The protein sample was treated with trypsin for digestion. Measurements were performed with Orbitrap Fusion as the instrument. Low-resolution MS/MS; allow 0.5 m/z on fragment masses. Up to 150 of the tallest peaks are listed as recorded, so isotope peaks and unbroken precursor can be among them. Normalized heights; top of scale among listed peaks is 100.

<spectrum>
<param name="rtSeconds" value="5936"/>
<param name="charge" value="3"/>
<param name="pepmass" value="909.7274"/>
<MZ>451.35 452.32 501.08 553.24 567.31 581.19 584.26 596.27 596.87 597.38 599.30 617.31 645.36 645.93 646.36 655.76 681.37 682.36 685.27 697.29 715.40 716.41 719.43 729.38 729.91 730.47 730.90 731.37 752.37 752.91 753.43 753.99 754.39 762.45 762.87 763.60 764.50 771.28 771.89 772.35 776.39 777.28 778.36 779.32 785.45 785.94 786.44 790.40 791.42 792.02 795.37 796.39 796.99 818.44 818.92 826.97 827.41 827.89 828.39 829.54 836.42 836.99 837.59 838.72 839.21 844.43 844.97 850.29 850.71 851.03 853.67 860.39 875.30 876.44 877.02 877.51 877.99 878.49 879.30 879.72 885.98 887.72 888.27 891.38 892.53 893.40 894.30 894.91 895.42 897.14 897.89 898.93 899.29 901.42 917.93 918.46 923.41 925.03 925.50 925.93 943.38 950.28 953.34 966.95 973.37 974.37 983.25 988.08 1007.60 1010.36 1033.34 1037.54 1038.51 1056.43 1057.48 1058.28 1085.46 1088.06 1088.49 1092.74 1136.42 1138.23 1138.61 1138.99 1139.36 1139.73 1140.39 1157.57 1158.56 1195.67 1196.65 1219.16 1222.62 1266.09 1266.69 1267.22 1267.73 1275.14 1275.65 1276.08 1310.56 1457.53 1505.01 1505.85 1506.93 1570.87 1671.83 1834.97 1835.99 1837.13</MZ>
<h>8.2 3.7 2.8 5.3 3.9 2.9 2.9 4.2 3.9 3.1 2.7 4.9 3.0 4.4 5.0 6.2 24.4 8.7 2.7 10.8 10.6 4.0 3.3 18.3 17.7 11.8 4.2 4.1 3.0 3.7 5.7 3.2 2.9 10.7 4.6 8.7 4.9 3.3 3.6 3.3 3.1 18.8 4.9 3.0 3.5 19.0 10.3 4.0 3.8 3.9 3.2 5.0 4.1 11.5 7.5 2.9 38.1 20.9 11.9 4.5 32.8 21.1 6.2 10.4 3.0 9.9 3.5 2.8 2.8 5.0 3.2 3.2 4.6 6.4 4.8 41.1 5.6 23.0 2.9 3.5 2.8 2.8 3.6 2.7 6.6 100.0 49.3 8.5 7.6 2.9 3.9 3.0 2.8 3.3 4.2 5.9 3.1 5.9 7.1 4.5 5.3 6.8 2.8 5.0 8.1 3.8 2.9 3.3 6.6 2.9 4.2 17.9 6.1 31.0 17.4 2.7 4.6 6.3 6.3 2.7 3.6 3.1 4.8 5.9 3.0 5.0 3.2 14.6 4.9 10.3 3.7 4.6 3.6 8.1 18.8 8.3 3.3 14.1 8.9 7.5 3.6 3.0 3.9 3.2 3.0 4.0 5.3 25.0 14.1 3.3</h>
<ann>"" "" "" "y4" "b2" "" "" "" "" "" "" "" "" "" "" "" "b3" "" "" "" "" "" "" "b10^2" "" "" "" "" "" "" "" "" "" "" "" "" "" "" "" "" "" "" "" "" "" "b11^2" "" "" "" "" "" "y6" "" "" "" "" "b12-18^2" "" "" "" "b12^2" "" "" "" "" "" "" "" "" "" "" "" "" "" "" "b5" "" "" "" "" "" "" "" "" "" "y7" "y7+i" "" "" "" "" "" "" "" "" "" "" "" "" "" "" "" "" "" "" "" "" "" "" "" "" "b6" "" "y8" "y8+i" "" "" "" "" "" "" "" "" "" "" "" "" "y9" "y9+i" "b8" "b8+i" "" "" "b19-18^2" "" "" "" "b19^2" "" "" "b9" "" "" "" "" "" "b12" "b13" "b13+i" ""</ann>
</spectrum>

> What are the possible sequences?
(tmtpro)-DFNPVC(cam)GTDM(ox)ITYPNEC(cam)TLC(cam), very high, 99%

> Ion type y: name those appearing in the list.
y4, y6, y7, y8 and y9.